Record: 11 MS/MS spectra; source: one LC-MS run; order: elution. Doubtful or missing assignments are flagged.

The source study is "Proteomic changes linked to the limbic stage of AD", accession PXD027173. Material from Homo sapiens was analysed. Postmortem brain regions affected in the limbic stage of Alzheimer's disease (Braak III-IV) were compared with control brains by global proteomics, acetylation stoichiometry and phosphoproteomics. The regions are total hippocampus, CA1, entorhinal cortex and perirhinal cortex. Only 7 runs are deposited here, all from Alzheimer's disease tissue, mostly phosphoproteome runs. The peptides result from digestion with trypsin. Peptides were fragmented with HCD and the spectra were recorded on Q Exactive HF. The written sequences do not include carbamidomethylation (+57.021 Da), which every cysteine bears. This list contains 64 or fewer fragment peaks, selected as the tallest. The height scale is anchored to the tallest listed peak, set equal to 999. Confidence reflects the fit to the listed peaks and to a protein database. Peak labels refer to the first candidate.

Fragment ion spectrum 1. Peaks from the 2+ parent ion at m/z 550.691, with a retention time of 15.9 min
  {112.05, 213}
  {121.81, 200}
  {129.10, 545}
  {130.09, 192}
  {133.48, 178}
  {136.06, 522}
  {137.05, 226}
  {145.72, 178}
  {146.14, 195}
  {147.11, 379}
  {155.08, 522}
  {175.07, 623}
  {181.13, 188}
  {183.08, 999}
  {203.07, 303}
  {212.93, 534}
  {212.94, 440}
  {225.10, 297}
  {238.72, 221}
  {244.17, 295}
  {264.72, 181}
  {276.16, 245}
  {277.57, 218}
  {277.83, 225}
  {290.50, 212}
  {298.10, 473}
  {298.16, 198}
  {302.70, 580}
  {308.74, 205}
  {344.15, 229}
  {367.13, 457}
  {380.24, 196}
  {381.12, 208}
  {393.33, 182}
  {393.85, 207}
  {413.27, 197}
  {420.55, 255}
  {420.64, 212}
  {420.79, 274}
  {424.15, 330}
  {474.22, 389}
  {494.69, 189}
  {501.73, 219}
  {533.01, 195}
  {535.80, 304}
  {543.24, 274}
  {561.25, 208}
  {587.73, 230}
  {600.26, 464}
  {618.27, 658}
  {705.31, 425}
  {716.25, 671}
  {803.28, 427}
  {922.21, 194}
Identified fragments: 147.11 is y1 | 276.16 is y2 | 716.25 is y6 | 803.28 is y7 | 183.08 is b2 | 298.10 is b3 | 129.10 is y1-H2O | 130.09 is y1-NH3 | 474.22 is y4-H3PO4 | 561.25 is y5-H3PO4 | 618.27 is y6-H3PO4 | 705.31 is y7-H3PO4 | 367.13 is b4-H2O | 424.15 is b5-H2O | 155.08 is a2
Candidate: [Gln->pyro-Glu]-QADSGSS[Phospho]EEK
Reliability: 0.95
Alternative assignments: [Gln->pyro-Glu]-QADSGS[Phospho]SEEK (prob. 0.05)
Positional isomers that this scan does not fully resolve.
Chemical formula: C39H62N11O24P; Explained intensity: 40%

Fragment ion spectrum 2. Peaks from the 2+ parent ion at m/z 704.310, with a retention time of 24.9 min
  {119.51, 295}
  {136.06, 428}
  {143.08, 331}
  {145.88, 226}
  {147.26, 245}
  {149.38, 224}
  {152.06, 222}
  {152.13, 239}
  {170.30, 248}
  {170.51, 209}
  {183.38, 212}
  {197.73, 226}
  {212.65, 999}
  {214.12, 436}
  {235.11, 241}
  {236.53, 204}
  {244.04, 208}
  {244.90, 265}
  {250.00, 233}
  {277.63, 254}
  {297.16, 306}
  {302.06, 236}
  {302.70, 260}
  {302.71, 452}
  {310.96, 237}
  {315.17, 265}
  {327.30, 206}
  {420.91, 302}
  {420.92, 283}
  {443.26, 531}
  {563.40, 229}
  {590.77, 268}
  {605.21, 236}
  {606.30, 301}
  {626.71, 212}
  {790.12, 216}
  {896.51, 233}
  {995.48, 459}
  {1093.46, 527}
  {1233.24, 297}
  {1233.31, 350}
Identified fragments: 443.26 is y4 | 1093.46 is y9 | 143.08 is b2 | 214.12 is b3 | 315.17 is b4 | 995.48 is y9-H3PO4 | 297.16 is b4-H2O
Candidate: AAATPES[Phospho]QEPQAK
Reliability: 0.90
Chemical formula: C55H91N16O25P; Explained intensity: 23%

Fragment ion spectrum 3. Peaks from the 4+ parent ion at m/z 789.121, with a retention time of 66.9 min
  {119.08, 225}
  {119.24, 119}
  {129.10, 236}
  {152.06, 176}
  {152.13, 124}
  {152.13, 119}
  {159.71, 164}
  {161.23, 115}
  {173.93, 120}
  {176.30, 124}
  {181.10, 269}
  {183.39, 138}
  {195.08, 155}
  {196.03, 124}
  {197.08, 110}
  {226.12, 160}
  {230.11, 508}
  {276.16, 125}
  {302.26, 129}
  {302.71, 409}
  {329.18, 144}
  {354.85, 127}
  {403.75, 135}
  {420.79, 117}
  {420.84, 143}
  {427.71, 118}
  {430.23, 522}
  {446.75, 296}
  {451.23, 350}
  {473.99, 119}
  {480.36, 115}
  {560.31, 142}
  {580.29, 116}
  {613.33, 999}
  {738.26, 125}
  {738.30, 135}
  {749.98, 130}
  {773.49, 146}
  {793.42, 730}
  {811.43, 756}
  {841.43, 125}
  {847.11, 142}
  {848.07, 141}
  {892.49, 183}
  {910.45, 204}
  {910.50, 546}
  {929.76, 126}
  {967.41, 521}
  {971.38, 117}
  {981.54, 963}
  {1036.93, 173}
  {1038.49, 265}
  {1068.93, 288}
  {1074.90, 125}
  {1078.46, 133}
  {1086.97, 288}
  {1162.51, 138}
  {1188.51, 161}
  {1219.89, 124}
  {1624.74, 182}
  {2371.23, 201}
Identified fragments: 276.16 is y2 | 430.23 is y4 | 967.41 is y9 | 1086.97 is y21^2 | 329.18 is b3 | 613.33 is b7 | 811.43 is b9 | 910.50 is b10 | 981.54 is b11 | 793.42 is b18^2 | 129.10 is y1-H2O | 1624.74 is y16-H3PO4 | 1078.46 is y21-NH3^2 | 892.49 is b10-H2O | 446.75 is b10-H2O^2 | 226.12 is QP internal | 451.23 is PGPAQ internal
Candidate: KAEAAAAPTVAPGPAQPGHVS[Phospho]PTPATTS[Phospho]PGEK
Reliability: 0.45
Alternative assignments: KAEAAAAPTVAPGPAQPGHVSPT[Phospho]PATTS[Phospho]PGEK (prob. 0.20); KAEAAAAPTVAPGPAQPGHVS[Phospho]PTPAT[Phospho]TSPGEK (prob. 0.10); KAEAAAAPTVAPGPAQPGHVS[Phospho]PTPATT[Phospho]SPGEK (prob. 0.05); none of these (prob. 0.20)
Positional isomers that this scan does not fully resolve.

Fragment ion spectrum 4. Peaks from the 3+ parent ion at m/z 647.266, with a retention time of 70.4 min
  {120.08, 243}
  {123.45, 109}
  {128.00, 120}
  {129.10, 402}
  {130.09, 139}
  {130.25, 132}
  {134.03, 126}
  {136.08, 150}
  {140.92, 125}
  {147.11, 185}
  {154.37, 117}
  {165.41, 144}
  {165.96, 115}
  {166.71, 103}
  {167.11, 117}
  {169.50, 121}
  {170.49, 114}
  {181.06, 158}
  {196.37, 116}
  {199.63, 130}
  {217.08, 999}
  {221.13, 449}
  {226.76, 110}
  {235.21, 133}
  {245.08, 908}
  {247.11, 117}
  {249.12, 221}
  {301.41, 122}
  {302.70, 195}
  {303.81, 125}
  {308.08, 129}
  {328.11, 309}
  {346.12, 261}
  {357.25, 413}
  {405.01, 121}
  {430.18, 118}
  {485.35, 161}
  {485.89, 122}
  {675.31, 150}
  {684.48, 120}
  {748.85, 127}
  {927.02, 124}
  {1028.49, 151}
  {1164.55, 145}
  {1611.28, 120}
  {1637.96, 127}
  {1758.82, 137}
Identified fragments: 147.11 is y1 | 357.25 is y3 | 485.35 is y4 | 245.08 is b2 | 346.12 is b3 | 129.10 is y1-H2O | 130.09 is y1-NH3 | 675.31 is y12-H3PO4^2 | 748.85 is y13-H3PO4^2 | 328.11 is b3-H2O | 217.08 is a2 | 221.13 is TF-CO internal | 249.12 is TF internal | 120.08 is F immonium | 136.08 is Y immonium
Candidate: DETFGEYS[Phospho]DSDEKPLK
Reliability: 0.50
Alternative assignments: DETFGEYSDS[Phospho]DEKPLK (prob. 0.40)
Positional isomers that this scan does not fully resolve.

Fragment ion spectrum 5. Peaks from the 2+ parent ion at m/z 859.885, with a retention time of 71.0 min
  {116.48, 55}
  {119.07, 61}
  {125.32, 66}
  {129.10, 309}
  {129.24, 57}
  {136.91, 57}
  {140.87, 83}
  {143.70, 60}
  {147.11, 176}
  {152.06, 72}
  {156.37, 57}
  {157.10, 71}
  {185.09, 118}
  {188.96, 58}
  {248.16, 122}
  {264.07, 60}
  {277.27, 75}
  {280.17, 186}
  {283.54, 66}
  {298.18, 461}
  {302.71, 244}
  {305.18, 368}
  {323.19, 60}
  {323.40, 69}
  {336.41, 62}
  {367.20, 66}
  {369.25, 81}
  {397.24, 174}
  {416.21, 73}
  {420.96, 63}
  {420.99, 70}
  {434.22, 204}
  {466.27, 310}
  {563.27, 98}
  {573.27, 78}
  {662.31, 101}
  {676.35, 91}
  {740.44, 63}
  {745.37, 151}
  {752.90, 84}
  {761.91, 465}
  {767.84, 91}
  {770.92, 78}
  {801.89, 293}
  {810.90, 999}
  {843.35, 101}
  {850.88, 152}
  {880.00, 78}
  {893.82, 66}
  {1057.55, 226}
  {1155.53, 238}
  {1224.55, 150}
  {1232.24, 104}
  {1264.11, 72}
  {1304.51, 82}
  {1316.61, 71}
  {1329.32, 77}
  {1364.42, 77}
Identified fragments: 147.11 is y1 | 248.16 is y2 | 305.18 is y3 | 434.22 is y4 | 563.27 is y5 | 676.35 is y6 | 843.35 is y7 | 1155.53 is y10 | 767.84 is y13^2 | 185.09 is b2 | 298.18 is b3 | 397.24 is b4 | 129.10 is y1-H2O | 416.21 is y4-H2O | 745.37 is y7-H3PO4 | 1057.55 is y10-H3PO4 | 1224.55 is y11-H3PO4 | 1304.51 is y11-H2O | 662.31 is y12-H3PO4^2 | 280.17 is b3-H2O | 466.27 is b5-H3PO4 | 1316.61 is b12-H3PO4 | 157.10 is a2 | 369.25 is a4 | 810.90 is p-H3PO4^2 | 850.88 is p-H2O^2
Candidate: SPLVS[Phospho]PSKS[Phospho]LEEGTK
Reliability: 0.98
Chemical formula: C67H117N17O31P2; Explained intensity: 63%

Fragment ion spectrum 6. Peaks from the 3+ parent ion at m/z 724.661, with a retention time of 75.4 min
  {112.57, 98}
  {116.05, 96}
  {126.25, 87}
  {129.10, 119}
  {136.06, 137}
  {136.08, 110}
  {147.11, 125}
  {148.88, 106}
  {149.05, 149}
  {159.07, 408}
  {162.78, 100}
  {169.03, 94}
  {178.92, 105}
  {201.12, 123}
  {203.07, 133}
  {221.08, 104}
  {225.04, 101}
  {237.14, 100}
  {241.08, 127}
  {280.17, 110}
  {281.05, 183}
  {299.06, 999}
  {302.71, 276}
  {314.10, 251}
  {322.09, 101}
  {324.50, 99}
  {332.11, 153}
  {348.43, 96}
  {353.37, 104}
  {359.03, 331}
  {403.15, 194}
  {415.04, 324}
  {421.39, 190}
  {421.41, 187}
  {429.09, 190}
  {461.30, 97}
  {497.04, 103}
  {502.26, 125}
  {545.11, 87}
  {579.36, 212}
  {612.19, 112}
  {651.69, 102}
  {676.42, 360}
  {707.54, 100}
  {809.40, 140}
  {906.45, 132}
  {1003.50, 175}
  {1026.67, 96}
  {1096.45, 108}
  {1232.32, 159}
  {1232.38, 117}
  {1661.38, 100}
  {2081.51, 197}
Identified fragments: 147.11 is y1 | 809.40 is y7 | 906.45 is y8 | 1003.50 is y9 | 502.26 is y9^2 | 332.11 is b3 | 403.15 is b4 | 129.10 is y1-H2O | 314.10 is b3-H2O
Candidate: [Acetyl]-SSDASQGVITT[Phospho]PPPPSM[Oxidation]PHK
Reliability: 0.60
Alternative assignments: [Acetyl]-SSDASQGVIT[Phospho]TPPPPSM[Oxidation]PHK (prob. 0.20); none of these (prob. 0.20)
Positional isomers that this scan does not fully resolve.

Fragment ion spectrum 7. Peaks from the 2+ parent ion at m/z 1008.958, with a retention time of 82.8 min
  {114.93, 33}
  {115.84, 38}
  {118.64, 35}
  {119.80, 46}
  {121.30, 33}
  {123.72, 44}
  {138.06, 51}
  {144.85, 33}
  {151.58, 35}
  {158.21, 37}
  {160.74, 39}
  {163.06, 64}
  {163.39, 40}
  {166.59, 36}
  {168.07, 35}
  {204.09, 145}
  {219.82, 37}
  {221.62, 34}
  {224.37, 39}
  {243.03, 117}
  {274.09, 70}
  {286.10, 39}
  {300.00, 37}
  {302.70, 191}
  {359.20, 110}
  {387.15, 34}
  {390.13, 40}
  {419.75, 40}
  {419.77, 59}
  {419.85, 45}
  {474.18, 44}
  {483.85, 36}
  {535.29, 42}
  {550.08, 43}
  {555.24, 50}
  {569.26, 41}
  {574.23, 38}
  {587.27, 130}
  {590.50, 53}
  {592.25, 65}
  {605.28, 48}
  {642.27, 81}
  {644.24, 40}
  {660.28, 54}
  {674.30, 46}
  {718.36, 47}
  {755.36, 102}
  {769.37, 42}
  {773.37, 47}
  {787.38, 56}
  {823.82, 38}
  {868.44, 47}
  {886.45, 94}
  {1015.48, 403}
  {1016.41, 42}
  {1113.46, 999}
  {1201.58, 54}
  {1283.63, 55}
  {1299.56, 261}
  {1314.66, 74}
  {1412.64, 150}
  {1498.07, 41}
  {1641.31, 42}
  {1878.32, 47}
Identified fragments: 359.20 is y3 | 1016.41 is y10 | 1113.46 is y11 | 1299.56 is y13 | 1412.64 is y14 | 605.28 is b6 | 718.36 is b7 | 1015.48 is y11-H3PO4 | 1201.58 is y13-H3PO4 | 1314.66 is y14-H3PO4 | 387.15 is b4-H2O | 474.18 is b5-H2O | 587.27 is b6-H2O | 787.38 is b8-H2O | 886.45 is b9-H2O
Candidate: TSSESIISVPASSTSGS[Phospho]PSR
Reliability: 0.55
Alternative assignments: TSSESIISVPASSTS[Phospho]GSPSR (prob. 0.15); TSSESIISVPASS[Phospho]TSGSPSR (prob. 0.10); TSSESIISVPASST[Phospho]SGSPSR (prob. 0.05); none of these (prob. 0.15)
Positional isomers that this scan does not fully resolve.

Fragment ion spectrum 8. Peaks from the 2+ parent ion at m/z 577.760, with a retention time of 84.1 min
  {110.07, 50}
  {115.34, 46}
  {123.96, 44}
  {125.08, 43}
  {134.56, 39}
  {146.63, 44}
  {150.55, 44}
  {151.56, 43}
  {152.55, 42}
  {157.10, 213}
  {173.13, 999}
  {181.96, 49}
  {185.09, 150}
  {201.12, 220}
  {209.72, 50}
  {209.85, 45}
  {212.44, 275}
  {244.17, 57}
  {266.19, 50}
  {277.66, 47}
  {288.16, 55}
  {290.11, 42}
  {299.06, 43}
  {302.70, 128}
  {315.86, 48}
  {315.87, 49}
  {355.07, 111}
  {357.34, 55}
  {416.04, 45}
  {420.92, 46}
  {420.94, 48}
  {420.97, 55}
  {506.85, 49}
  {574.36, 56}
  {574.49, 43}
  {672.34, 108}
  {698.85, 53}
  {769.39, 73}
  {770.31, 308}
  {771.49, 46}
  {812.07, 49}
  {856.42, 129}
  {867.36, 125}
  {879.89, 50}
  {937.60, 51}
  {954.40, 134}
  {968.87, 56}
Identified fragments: 867.36 is y6 | 954.40 is y7 | 201.12 is b2 | 288.16 is b3 | 769.39 is y6-H3PO4 | 856.42 is y7-H3PO4 | 173.13 is a2 | 110.07 is H immonium
Candidate: LSSRHT[Phospho]M[Oxidation]AR
Reliability: 0.70
Alternative assignments: LSS[Phospho]RHTM[Oxidation]AR (prob. 0.15); none of these (prob. 0.15)
Positional isomers that this scan does not fully resolve.

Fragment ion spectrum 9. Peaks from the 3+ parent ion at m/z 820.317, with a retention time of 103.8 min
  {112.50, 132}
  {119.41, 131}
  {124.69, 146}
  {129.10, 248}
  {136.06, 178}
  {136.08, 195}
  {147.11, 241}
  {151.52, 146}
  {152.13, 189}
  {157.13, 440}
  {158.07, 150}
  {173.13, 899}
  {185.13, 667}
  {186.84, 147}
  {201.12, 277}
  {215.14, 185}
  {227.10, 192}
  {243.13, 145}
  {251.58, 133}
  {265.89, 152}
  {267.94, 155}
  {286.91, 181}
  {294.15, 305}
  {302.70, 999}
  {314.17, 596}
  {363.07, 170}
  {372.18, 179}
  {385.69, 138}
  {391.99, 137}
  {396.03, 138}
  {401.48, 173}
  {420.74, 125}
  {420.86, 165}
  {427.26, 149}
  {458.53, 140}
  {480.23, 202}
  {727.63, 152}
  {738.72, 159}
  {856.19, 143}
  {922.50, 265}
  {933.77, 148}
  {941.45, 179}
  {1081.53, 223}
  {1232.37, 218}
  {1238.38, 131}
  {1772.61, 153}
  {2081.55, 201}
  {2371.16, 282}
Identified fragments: 147.11 is y1 | 294.15 is y2 | 480.23 is y3 | 185.13 is b2 | 314.17 is b3 | 427.26 is b4 | 129.10 is y1-H2O | 157.13 is a2 | 372.18 is ELE internal
Candidate: IAELEEEQSQGS[Phospho]TTNS[Phospho]DWM[Oxidation]K
Reliability: 0.20
Alternative assignments: IAELEEEQS[Phospho]QGSTTNS[Phospho]DWM[Oxidation]K (prob. 0.15); IAELEEEQSQGST[Phospho]TNS[Phospho]DWM[Oxidation]K (prob. 0.10); IAELEEEQSQGS[Phospho]TT[Phospho]NSDWM[Oxidation]K (prob. 0.10); none of these (prob. 0.45)
Positional isomers that this scan does not fully resolve.

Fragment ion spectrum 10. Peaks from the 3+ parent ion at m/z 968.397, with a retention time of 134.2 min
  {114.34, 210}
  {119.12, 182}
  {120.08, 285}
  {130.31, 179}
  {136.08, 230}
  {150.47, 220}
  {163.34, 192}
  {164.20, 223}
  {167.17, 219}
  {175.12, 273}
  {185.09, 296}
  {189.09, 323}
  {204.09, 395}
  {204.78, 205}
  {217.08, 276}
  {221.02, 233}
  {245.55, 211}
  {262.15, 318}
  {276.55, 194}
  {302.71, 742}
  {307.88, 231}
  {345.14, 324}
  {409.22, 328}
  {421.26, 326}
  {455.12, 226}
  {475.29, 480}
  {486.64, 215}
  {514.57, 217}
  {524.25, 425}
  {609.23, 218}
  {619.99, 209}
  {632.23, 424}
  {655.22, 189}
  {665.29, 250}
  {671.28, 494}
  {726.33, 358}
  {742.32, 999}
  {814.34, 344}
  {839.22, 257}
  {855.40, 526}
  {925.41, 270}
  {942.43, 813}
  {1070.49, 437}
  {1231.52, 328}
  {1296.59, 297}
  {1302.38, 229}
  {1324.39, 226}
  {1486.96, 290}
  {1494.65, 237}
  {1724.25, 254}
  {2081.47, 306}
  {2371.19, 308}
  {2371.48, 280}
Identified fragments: 175.12 is y1 | 262.15 is y2 | 409.22 is y3 | 524.25 is y4 | 671.28 is y5 | 742.32 is y6 | 855.40 is y7 | 942.43 is y8 | 1070.49 is y9 | 1296.59 is y11 | 217.08 is b2 | 345.14 is b3 | 925.41 is y8-NH3 | 1494.65 is y13-H3PO4 | 632.23 is b6-H2O | 189.09 is a2 | 120.08 is F immonium
Candidate: SEQSSMSIEFGQES[Phospho]PEQSLAM[Oxidation]DFSR
Reliability: 0.90
Chemical formula: C116H180N31O50PS2; Explained intensity: 42%

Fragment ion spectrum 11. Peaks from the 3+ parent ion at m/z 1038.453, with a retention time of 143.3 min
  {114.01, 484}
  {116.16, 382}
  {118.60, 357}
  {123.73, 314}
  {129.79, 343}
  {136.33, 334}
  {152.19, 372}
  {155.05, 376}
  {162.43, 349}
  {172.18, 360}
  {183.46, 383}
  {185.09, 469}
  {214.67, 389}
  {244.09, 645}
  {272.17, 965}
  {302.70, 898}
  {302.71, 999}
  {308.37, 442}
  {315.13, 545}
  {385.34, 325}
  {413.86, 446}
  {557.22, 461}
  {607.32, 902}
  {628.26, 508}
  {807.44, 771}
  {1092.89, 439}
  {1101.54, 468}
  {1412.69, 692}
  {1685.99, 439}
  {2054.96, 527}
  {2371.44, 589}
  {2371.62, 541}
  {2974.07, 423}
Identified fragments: 272.17 is y2 | 607.32 is y5 | 807.44 is y7 | 1101.54 is y9 | 1412.69 is y12 | 185.09 is b2 | 557.22 is b5 | 628.26 is b6 | 315.13 is AEN internal
Candidate: [Acetyl]-AAENEASQESALGAYS[Phospho]PVDYMSITSFPR
Reliability: 0.40
Alternative assignments: [Acetyl]-AAENEASQESALGAY[Phospho]SPVDYMSITSFPR (prob. 0.30); [Acetyl]-AAENEASQES[Phospho]ALGAYSPVDYMSITSFPR (prob. 0.15); [Acetyl]-AAENEAS[Phospho]QESALGAYSPVDYMSITSFPR (prob. 0.05)
Positional isomers that this scan does not fully resolve.